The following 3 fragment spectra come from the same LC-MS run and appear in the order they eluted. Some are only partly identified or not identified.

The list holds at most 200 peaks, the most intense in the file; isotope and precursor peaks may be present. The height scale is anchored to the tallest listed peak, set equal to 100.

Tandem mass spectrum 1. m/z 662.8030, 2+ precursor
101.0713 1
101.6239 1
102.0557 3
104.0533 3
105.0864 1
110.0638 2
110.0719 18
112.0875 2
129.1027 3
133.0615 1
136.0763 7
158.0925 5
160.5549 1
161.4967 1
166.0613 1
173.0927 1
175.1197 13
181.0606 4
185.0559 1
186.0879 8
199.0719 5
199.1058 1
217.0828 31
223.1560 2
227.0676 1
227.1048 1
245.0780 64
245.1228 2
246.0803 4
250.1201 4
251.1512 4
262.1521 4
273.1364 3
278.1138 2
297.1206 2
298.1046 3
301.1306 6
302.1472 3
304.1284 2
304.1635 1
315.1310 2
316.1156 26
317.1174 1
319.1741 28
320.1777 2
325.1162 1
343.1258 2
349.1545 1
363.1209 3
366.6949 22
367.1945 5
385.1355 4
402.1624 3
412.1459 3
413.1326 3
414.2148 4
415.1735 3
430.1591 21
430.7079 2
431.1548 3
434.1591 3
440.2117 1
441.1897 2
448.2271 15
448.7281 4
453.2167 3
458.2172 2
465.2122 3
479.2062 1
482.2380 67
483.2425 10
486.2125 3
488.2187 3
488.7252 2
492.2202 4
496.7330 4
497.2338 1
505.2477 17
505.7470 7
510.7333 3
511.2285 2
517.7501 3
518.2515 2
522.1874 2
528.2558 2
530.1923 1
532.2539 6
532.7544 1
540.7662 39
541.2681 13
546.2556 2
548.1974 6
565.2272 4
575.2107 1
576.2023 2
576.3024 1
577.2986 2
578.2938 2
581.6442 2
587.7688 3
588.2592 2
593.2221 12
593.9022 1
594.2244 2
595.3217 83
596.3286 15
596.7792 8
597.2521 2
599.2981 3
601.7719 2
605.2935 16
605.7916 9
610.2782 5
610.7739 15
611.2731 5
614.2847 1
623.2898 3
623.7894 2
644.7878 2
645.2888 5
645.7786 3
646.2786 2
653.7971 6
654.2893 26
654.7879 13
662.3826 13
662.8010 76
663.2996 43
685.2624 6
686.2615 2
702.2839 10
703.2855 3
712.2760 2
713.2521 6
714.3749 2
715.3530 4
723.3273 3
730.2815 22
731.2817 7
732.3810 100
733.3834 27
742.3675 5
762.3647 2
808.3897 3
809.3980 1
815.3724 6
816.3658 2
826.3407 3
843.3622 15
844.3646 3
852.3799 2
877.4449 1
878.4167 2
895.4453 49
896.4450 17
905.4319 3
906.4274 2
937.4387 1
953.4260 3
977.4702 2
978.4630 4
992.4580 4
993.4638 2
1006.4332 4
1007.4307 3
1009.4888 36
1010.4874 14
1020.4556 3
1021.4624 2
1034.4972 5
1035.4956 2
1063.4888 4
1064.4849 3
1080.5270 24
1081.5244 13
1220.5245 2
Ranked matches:
1. DEANYHLYGSR 0.99
Ion assignments: y1 at 175.12, y2 at 262.15, y3 at 319.17, y4 at 482.24, y5 at 595.32, y6 at 732.38, y6^2 at 366.69, y7 at 895.45, y7^2 at 448.23, y8 at 1009.49, y8^2 at 505.25, y9 at 1080.53, y9^2 at 540.77, y10^2 at 605.29, b2 at 245.08, b3 at 316.12, b4 at 430.16, b5 at 593.22, b6 at 730.28, b7 at 843.36, b8 at 1006.43, y1-NH3 at 158.09, y2-NH3 at 245.12, y3-NH3 at 302.15, y4-NH3 at 465.21, y5-NH3 at 578.29, y6-H2O at 714.37, y6-NH3 at 715.35, y7-NH3 at 878.42, y8-NH3 at 992.46, y8-NH3^2 at 496.73, y9-NH3^2 at 532.25, y10-NH3^2 at 596.78, b2-H2O at 227.07, b3-H2O at 298.10, b4-H2O at 412.15, b4-NH3 at 413.13, b5-H2O at 575.21, b6-H2O at 712.28, b6-NH3 at 713.25, b7-NH3 at 826.34, a2 at 217.08, a4 at 402.16, a5 at 565.23, a6 at 702.28, a7 at 815.37, precursor-H2O^2 at 653.80, precursor-NH3^2 at 654.29, precursor^2 at 662.80, internal-AN at 186.09, internal-HL-CO at 223.16, internal-NY-CO at 250.12, internal-HL at 251.15, internal-YH-CO at 273.14, internal-NY at 278.11, internal-EAN-H2O at 297.12, internal-YH at 301.13, internal-EAN at 315.13, internal-ANY at 349.15, internal-YHL at 414.21, internal-NYH at 415.17, internal-ANYH at 486.21, internal-NYHL at 528.26, imm(E) at 102.06, imm(H) at 110.07, imm(R-NH3) at 112.09, imm(Y) at 136.08, b2 iso1 at 246.08, b3 iso1 at 317.12, y3 iso1 at 320.18, y6^2 iso1 at 367.19, y7^2 iso1 at 448.73, y4 iso1 at 483.24, y8-NH3^2 iso1 at 497.23, y8^2 iso1 at 505.75, y9-NH3^2 iso1 at 532.75, y9^2 iso1 at 541.27, b5 iso1 at 594.22, y5 iso1 at 596.33, y10^2 iso1 at 605.79, precursor-NH3^2 iso1 at 654.79, precursor^2 iso1 at 663.30, a6 iso1 at 703.29, b6 iso1 at 731.28, y6 iso1 at 733.38, b7 iso1 at 844.36, y7 iso1 at 896.45, y8-NH3 iso1 at 993.46, b8 iso1 at 1007.43, y8 iso1 at 1010.49, y9 iso1 at 1081.52

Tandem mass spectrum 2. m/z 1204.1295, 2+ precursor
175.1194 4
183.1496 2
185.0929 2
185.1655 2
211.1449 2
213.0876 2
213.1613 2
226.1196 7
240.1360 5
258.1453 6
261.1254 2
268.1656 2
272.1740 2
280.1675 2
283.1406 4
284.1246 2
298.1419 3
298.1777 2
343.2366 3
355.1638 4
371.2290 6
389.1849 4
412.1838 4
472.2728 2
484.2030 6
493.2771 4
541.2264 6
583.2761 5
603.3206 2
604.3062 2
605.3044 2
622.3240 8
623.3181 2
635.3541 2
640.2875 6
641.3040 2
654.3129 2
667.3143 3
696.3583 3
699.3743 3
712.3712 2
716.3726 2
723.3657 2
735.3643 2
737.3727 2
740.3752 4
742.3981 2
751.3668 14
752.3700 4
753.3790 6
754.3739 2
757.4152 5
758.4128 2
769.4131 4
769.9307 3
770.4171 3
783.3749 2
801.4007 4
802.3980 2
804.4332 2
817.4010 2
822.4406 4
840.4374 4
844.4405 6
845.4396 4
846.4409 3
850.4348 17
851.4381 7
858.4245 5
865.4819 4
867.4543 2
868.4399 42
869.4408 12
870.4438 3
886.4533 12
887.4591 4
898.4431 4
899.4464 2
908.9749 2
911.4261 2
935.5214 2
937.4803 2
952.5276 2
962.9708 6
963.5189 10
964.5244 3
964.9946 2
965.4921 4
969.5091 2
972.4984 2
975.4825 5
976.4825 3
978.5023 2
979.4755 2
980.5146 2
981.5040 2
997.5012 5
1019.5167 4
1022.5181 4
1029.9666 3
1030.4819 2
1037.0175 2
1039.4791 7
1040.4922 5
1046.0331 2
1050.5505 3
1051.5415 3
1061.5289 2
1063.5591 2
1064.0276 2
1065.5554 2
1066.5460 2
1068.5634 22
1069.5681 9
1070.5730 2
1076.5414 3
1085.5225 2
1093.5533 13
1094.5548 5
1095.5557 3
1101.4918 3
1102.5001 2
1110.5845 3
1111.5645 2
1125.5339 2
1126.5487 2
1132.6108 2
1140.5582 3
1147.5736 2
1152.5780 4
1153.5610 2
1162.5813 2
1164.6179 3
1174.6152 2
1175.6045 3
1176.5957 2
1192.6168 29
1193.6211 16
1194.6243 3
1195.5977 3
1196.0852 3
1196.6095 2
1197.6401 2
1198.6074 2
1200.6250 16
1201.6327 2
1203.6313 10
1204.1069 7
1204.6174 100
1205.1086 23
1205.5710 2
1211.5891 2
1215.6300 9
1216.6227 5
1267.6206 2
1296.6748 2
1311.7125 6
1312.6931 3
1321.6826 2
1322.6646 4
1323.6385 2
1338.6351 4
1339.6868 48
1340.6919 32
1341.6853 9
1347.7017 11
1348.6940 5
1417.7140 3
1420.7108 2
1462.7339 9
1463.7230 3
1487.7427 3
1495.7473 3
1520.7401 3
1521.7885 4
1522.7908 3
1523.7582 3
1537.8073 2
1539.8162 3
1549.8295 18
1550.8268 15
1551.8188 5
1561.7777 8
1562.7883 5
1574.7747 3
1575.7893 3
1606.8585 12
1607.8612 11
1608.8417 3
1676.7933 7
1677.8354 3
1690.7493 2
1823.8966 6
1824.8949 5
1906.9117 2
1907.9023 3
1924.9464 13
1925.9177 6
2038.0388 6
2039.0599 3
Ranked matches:
1. TLTLC[+71.0371]HQPGAVFPLGPQEEVLS 0.35
2. another sequence or form 0.65
Ion assignments: y7 at 801.40, y8 at 858.42, y10 at 1068.56, y11 at 1215.63, y15 at 1539.82, b5 at 603.32, b6 at 740.38, b7 at 868.44, b8 at 965.49, b9 at 1022.52, b10 at 1093.55, b11 at 1192.62, b12 at 1339.69, b14 at 1549.83, b15 at 1606.86, y10-H2O at 1050.55, y10-NH3 at 1051.54, y11-NH3 at 1198.61, y15-H2O at 1521.79, b3-H2O at 298.18, b7-H2O at 850.43, b11-H2O at 1174.62, b11-NH3 at 1175.60, b12-H2O at 1321.68, b12-NH3 at 1322.66, b18-NH3^2 at 972.50, b19-NH3^2 at 1037.02, a10 at 1065.56, a11 at 1164.62, internal-PL-CO at 183.15, internal-VL-CO at 185.17, internal-PL at 211.14, internal-VL at 213.16, internal-QP at 226.12, internal-PLG at 268.17, internal-QPG at 283.14, internal-PQE at 355.16, internal-TLC[+71.0371] at 389.18, internal-GPQE at 412.18, internal-PQEE at 484.20, internal-PLGPQ at 493.28, internal-PQEEV at 583.28, internal-PLGPQE at 622.32, internal-PQEEVL at 696.36, y7 iso1 at 802.40, b7-H2O iso1 at 851.44, b7 iso1 at 869.44, b7 iso2 at 870.44, y10 iso1 at 1069.57, y10 iso2 at 1070.57, b10 iso1 at 1094.55, b10 iso2 at 1095.56, b11 iso1 at 1193.62, b11 iso2 at 1194.62, y11 iso1 at 1216.62, b12 iso1 at 1340.69, b12 iso2 at 1341.69, y15-H2O iso1 at 1522.79, b14 iso1 at 1550.83, b14 iso2 at 1551.82, b15 iso1 at 1607.86

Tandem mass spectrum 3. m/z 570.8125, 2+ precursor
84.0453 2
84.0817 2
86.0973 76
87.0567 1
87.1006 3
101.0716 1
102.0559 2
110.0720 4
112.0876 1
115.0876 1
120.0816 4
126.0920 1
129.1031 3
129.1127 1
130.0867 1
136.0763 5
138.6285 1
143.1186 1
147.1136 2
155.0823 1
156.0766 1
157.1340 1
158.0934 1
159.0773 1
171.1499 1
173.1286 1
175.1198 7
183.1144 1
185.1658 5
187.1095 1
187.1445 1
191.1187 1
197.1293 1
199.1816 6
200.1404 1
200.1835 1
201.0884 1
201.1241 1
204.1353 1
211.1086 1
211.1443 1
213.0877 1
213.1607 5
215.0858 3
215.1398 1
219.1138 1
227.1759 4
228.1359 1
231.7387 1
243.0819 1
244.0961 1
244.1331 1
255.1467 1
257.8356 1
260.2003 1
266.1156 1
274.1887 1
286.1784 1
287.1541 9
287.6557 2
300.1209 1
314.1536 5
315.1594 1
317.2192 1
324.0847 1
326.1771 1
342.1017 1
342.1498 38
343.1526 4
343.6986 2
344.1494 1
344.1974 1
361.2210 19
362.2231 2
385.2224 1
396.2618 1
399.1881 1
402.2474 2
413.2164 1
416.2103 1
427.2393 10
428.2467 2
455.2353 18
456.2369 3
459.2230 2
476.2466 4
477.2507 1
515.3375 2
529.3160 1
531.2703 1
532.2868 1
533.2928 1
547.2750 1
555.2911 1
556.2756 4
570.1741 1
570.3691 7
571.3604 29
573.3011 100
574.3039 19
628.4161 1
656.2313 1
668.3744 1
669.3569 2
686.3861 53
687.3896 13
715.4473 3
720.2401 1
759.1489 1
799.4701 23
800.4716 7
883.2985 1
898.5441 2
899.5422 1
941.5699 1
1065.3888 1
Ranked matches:
1. C[+39.9949]VVILPDSVR 0.75
2. another sequence or form 0.25
Ion assignments: y1 at 175.12, y2 at 274.19, y3 at 361.22, y4 at 476.25, y5 at 573.30, y5^2 at 287.15, y6 at 686.39, y6^2 at 343.70, y7 at 799.47, y8 at 898.54, b2 at 243.08, b3 at 342.15, b4 at 455.24, y1-NH3 at 158.09, y4-NH3 at 459.22, y5-H2O at 555.29, y5-NH3 at 556.28, y6-H2O at 668.37, y6-NH3 at 669.36, a2 at 215.09, a3 at 314.15, a4 at 427.24, internal-VI-CO at 185.17, internal-SV at 187.11, internal-IL-CO at 199.18, internal-LP at 211.14, internal-PD at 213.09, internal-VI at 213.16, internal-IL at 227.18, internal-PDS at 300.12, internal-PDSV at 399.19, imm(L/I) at 86.10, imm(R-NH3) at 112.09, imm(R) at 129.11, imm(L/I) iso1 at 87.10, internal-IL-CO iso1 at 200.18, y5^2 iso1 at 287.66, a3 iso1 at 315.16, b3 iso1 at 343.15, y6^2 iso1 at 344.20, y3 iso1 at 362.22, a4 iso1 at 428.25, b4 iso1 at 456.24, y4 iso1 at 477.25, y5 iso1 at 574.30, y6 iso1 at 687.39, y7 iso1 at 800.47, y8 iso1 at 899.54

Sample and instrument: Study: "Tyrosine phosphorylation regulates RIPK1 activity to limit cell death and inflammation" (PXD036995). organism=Homo sapiens. Sample conditions: strain: HEK293T; material: cells; genotype: overexpression of Flag-tagged human RIPK1; treatment: anti-Flag pull-down of Flag-RIPK1; extract: anti-Flag immunoprecipitate, in-gel tryptic digest. The proteins were cleaved with trypsin. Acquisition: HCD on Orbitrap Fusion.